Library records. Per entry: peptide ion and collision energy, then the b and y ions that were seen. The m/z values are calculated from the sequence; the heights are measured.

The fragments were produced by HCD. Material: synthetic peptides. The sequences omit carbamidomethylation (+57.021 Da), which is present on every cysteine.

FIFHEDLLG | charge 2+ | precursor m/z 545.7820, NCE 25
189.123 14 y2
261.160 2 b2
395.182 3 b6^2
451.724 6 b7^2
508.266 2 b8^2
545.287 2 b4
674.330 2 b5
789.357 17 b6
830.404 5 y7
902.441 100 b7
1015.525 2 b8

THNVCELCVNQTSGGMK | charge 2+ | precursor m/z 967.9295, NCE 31
147.113 6 y1
239.114 100 b2
278.153 4 y2
335.175 3 y3
353.157 50 b3
392.196 13 y4
452.225 25 b4
479.228 19 y5
580.276 21 y6
612.256 6 b5
708.334 9 y7
741.298 10 b6
822.377 26 y8
854.383 10 b7
917.406 8 y16^2
921.446 11 y9
1014.413 6 b8
1081.476 22 y10
1113.482 4 b9
1194.561 15 y11
1323.603 11 y12
1355.583 3 b11
1483.634 25 y13
1582.702 12 y14
1696.745 18 y15

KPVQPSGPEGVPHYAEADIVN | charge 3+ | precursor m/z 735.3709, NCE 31
133.061 7 y1
226.155 1 b2
232.129 4 y2
325.223 2 b3
453.282 4 b4
489.256 1 b10^2
538.790 1 b11^2
655.846 4 b13^2
694.388 2 b7
737.378 7 b14^2
772.896 6 b15^2
837.418 8 b16^2
872.936 6 b17^2
920.484 1 b9
930.450 100 b18^2
977.505 2 b10
986.992 30 b19^2
1036.526 2 b20^2
1076.573 10 b11
1310.685 1 b13

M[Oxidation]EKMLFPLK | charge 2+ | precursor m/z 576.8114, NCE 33
147.113 73 y1
260.197 26 y2
277.085 15 b2
357.250 100 y3
398.690 5 b6^2
405.180 7 b3
438.772 10 y7^2
447.217 6 b7^2
503.294 3 y8^2
504.318 31 y4
536.221 13 b4
617.402 18 y5
649.305 26 b5
748.443 49 y6
796.373 68 b6
876.538 33 y7
893.426 3 b7
1005.580 7 y8
1006.510 10 b8

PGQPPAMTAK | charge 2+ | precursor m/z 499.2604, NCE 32
147.113 9 y1
155.081 9 b2
218.150 3 y2
283.140 40 b3
309.668 2 y6^2
319.198 5 y3
358.194 7 y7^2
380.193 3 b4
450.238 3 y4
521.275 3 y5
618.328 20 y6
679.323 2 b7
715.381 100 y7
851.408 1 b9
900.461 13 y9

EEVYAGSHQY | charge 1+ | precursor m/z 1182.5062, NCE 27
259.092 5 b2
310.140 7 y2
358.161 8 b3
447.199 76 y3
521.224 4 b4
534.231 28 y4
591.252 61 y5
592.261 4 b5
662.289 61 y6
736.315 10 b7
825.353 53 y7
873.374 64 b8
924.421 25 y8
1001.432 100 b9
1053.464 7 y9

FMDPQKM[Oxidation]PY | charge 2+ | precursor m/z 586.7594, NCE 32
182.081 7 y1
279.134 100 y2
390.191 34 y6^2
394.143 32 b3
426.169 20 y3
447.705 5 y7^2
491.196 1 b4
554.264 20 y4
619.254 7 b5
682.323 5 y5
747.349 15 b6
779.376 51 y6
894.385 29 b7
1025.443 1 y8

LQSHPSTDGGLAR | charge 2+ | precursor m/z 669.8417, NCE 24
175.119 2 y1
242.150 11 b2
246.156 1 y2
329.182 3 b3
437.225 3 y9^2
466.241 45 b4
473.283 17 y5
505.754 21 y10^2
549.270 35 y11^2
588.310 2 y6
613.300 8 y12^2
689.358 2 y7
751.373 1 b7
776.390 5 y8
866.400 11 b8
873.442 100 y9
1010.501 6 y10
1097.533 18 y11
1164.564 3 b12

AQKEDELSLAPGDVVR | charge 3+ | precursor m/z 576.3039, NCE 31
175.119 5 y1
200.103 2 b2
321.682 38 y6^2
357.201 3 y7^2
373.256 8 y3
407.701 2 b7^2
451.217 3 b8^2
488.283 4 y4
545.304 14 y5
572.267 2 b5
642.357 100 y6
701.310 5 b6
713.394 18 y7
814.394 5 b7
826.478 5 y8
901.426 13 b8
913.510 5 y9
1014.510 3 b9
1085.547 2 b10

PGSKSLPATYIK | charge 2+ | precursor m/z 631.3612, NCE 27
147.113 43 y1
242.114 29 b3
260.197 43 y2
370.208 43 b4
423.260 14 y3
501.766 29 b10^2
554.324 14 y10^2
570.325 29 b6
582.835 43 y11^2
692.398 100 y6
805.482 14 y7
839.462 29 b9
892.514 86 y8
1002.525 57 b10
1115.609 29 b11